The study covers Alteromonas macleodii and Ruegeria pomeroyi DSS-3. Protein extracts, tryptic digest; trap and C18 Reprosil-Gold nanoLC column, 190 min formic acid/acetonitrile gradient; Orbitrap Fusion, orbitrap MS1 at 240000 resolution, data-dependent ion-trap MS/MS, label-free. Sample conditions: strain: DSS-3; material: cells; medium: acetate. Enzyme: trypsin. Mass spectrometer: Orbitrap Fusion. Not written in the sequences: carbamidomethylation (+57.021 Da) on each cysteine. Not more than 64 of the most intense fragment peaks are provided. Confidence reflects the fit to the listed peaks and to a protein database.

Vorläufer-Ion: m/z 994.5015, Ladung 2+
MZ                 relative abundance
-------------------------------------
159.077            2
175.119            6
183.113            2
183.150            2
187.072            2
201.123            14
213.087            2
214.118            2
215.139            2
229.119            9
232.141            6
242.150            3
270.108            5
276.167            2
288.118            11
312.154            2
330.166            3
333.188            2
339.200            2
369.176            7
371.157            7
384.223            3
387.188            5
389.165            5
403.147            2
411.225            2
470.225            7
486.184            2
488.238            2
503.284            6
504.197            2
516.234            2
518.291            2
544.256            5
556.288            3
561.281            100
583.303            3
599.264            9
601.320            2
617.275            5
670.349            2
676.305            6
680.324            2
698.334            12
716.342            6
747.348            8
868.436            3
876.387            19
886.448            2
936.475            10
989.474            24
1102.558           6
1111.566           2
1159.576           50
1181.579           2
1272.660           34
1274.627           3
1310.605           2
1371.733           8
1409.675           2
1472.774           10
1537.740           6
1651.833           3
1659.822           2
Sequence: DITGETVLGLIEADPMTGR [0.99]
Theoretical neutral mass: 1986.9932 Da | Mass error: -2.4 ppm | Explained intensity: 82% | Cleavages seen: 16 of 18 | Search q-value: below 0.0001 | Precursor neutral mass: 1986.988 Da | Stretches of unproven order: D1-I2, P15-M16
Ions assigned:
- internal TG, 159.077
- y1, 175.119
- internal GE, 187.072
- a2, 201.123
- internal DP, 213.087
- internal IT, 215.139
- b2, 229.119
- y2, 232.141
- internal TGE-H2O, 270.108
- internal TGE, 288.118
- b3-H2O, 312.154
- b3, 330.166
- y3, 333.188
- b4-H2O, 369.176
- b4, 387.188
- internal TGET, 389.165
- a5, 488.238
- b5, 516.234
- y5-NH3, 544.256
- y5, 561.281
- b6-H2O, 599.264
- b6, 617.275
- y6, 676.305
- b7-H2O, 698.334
- b7, 716.342
- y7, 747.348
- b9-H2O, 868.436
- y8, 876.387
- b9, 886.448
- y9, 989.474
- y10, 1102.558
- y11, 1159.576
- y12, 1272.660
- y13, 1371.733
- y14, 1472.774